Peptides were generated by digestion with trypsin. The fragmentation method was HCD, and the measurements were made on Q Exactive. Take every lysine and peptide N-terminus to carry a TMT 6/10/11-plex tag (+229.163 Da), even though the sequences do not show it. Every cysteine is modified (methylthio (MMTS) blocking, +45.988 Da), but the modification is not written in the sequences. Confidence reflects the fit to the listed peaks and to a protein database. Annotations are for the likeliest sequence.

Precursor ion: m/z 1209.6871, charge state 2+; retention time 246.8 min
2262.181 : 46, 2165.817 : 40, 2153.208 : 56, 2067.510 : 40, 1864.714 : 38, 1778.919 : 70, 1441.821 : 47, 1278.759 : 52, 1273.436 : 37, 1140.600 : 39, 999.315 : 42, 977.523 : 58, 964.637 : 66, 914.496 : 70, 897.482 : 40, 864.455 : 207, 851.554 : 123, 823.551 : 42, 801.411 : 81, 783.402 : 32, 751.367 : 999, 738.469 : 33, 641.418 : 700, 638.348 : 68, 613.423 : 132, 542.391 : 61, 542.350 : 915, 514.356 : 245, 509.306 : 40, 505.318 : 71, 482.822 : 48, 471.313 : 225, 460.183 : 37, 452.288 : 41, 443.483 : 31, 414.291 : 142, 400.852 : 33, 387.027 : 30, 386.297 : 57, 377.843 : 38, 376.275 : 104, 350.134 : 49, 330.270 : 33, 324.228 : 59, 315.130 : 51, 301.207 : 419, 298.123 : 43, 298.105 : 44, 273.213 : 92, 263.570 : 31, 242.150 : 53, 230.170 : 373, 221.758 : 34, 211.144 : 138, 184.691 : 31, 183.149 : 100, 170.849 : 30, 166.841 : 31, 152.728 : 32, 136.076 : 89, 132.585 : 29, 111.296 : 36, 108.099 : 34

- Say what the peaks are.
  y1 = 376.275; y2 = 505.318; y4 = 751.367; y5 = 864.455; y7 = 1140.600; b1 = 301.207; b2 = 414.291; b3 = 471.313; b4 = 542.350; b5 = 641.418; b6 = 738.469; b7 = 851.554; b8 = 964.637; b11 = 1278.759; b12 = 1441.821; a1 = 273.213; a2 = 386.297; a4 = 514.356; a5 = 613.423; internal PL-28 = 183.149; internal PL = 211.144; internal IQ = 242.150; internal QGE = 315.130; internal PLI = 324.228; internal GEY = 350.134; internal PLIQ = 452.288; internal PLIQG = 509.306; internal PLIQGE = 638.348; imm Y = 136.076; intact tag = 230.170

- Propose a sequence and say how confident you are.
  AIGAVPLIQGEYIIPCEK (near certain, 99%)

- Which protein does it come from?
  Cathepsin D (A5HC45), residues 211 to 228.

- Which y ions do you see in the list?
  y1, y2, y4, y5 and y7.

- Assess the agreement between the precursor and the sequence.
  Theory gives m/z 1209.6807; the error is then +5.3 ppm.